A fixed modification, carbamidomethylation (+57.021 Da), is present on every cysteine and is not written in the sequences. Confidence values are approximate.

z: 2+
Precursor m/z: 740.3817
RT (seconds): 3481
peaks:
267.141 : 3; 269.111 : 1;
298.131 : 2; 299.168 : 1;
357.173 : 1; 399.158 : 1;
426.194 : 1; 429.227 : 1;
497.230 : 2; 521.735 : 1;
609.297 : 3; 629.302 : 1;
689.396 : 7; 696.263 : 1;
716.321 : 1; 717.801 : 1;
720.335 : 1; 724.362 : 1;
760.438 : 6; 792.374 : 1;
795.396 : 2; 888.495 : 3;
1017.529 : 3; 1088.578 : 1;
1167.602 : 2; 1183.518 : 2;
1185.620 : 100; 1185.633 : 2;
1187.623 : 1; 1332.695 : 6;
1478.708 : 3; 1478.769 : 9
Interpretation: unassigned
Measured neutral mass: 1478.749 Da

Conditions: Protein digestion was performed with trypsin.